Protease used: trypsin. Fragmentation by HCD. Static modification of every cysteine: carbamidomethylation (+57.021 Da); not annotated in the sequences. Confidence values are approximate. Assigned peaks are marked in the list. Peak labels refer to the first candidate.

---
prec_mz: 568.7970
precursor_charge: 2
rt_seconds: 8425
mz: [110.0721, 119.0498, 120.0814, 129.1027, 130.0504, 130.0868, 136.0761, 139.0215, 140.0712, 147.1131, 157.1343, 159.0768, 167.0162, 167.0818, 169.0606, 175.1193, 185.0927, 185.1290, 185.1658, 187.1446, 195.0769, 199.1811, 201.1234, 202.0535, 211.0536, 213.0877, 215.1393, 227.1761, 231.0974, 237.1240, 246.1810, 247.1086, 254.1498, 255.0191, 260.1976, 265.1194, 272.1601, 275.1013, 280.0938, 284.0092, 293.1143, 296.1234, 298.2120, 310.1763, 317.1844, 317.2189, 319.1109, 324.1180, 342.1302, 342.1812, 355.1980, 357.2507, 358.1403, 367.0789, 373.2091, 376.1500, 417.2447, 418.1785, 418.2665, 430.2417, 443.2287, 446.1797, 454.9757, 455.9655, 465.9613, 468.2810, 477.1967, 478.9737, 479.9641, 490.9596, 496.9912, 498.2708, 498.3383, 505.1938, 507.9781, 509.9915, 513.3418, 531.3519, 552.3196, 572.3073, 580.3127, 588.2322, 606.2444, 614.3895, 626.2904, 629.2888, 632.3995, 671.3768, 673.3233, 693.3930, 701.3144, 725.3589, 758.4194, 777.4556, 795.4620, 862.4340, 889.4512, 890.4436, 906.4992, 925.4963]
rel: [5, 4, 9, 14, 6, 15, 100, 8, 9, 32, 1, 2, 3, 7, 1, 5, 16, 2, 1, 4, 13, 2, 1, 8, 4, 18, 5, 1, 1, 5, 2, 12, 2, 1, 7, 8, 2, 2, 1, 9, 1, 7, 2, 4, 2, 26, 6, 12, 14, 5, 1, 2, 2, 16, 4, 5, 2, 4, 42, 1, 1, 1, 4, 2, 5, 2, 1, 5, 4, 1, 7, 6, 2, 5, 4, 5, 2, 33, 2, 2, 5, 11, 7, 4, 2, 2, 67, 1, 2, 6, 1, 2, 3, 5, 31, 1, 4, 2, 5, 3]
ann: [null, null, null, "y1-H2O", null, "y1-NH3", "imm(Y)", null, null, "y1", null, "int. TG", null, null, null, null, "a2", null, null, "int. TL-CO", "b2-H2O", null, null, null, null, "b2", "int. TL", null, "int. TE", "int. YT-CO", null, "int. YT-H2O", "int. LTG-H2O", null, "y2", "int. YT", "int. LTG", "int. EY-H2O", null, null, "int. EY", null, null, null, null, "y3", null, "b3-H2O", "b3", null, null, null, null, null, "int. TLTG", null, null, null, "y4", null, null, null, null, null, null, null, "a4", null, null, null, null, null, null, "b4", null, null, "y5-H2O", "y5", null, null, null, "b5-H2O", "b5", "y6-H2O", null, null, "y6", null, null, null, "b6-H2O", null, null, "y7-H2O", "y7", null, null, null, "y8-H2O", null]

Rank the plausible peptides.
* (-17.03)-QTEYTLTGLK - very strong, 99%

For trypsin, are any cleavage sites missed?
Missed sites: 0.